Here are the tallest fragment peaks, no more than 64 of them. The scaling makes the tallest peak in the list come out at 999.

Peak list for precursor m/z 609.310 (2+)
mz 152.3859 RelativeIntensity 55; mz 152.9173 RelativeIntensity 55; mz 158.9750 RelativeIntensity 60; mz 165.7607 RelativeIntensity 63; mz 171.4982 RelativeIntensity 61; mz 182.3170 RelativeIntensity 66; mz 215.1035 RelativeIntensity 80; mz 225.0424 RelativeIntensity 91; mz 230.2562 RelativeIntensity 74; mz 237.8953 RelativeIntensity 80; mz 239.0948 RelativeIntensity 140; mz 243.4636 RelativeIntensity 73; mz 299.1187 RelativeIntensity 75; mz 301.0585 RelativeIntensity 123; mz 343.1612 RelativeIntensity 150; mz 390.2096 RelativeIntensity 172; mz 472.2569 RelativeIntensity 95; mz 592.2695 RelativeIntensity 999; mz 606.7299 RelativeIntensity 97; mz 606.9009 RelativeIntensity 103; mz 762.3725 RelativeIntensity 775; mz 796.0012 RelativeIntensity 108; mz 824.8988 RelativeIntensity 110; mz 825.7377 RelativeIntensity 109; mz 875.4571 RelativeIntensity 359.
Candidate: NLDLSQDSGLR 60%
Neutral mass: 1216.605 Da
Annotated peaks: 343.1612 [b3] | 762.3725 [y7] | 875.4571 [y8]

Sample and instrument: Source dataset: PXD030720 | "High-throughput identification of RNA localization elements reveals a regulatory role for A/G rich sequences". The analysed material came from Mus musculus. The sample: material: RNA pull-down eluate from differentiated neuronal cell lysate; extract: desthiobiotinylated RNA affinity purification. Protein digestion was performed with trypsin. Source instrument: Q Exactive HF. Fragments with a clear isotope pattern were recalculated as singly charged ions.